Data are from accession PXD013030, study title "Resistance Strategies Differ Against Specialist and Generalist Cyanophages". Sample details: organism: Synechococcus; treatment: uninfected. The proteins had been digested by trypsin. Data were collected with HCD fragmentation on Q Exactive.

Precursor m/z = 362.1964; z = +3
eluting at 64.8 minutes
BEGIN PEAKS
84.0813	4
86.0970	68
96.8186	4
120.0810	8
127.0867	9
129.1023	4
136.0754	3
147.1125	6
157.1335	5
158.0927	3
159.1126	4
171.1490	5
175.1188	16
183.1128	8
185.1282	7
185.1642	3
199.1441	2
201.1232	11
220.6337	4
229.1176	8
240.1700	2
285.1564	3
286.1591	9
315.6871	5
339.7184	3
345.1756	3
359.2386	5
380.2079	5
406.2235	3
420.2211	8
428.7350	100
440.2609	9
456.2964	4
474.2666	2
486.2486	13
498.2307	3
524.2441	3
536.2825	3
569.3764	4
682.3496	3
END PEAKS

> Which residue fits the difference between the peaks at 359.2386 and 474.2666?
The difference is 115.0280, which corresponds to aspartate (D), residue mass 115.0269.

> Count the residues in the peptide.
Residues: 9.

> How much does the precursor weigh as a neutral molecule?
A neutral mass of 1083.567 Da follows from (m/z − 1.00728) × 3.

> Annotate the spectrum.
y1 +R 175.1188, y3 +AL 359.2386, y4 +D 474.2666, y5²⁺ +R 315.6871, y6²⁺ +E 380.2079, y7²⁺ +P 428.7350, y7³⁺ 286.1591, y8²⁺ +D 486.2486, b2 +ID 229.1176, y1-NH3 158.0927, y7-NH3²⁺ 420.2211, a2 201.1232, internal-AL-CO 157.1335, internal-AL 185.1282, internal-DPER 498.2307, internal-PERDAL 682.3496, imm L/I 86.0970

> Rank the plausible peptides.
{"IDPERDALR": "confident"}